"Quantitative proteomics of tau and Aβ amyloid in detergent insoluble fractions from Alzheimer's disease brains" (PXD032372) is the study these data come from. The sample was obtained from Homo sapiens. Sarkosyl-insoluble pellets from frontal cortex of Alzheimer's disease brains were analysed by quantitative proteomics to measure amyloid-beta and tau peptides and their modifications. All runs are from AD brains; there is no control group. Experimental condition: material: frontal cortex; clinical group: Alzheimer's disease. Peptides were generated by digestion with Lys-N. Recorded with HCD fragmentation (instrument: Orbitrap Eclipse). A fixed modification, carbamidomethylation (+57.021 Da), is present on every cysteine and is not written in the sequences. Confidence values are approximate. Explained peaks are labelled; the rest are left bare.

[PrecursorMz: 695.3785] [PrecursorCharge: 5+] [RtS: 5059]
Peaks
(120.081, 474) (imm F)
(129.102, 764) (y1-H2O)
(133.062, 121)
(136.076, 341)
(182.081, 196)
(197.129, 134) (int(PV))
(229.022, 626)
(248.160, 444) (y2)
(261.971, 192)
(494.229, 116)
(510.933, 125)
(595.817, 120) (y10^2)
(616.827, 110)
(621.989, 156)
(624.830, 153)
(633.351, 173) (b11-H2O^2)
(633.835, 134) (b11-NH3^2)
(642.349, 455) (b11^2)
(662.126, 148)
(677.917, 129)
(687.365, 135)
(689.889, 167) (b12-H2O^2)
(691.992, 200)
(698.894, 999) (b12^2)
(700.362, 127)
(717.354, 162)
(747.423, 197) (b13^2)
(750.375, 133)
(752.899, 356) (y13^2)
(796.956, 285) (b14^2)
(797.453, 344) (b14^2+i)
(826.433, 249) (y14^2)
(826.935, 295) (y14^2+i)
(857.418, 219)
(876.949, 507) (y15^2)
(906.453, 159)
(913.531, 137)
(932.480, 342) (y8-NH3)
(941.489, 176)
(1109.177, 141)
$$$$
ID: KLLEGEENRITIPVQTFSNLQIRETSLDTK, probability 90%
PTMs: none
Formula: C151H254N42O51
Monoisotopic mass: 3471.8573 Da
Error: -0.3 ppm
Backbone bonds with an ion: 9 of 29
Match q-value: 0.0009
From protein: Glial fibrillary acidic protein (GFAP, P14136)
Location: 368-397
Precursor neutral mass: 3471.856 Da
Cleavage: one end was not made by the enzyme
Residues whose order the peaks leave open: K1-T11, S18-L20, Q21-D28, T29-K30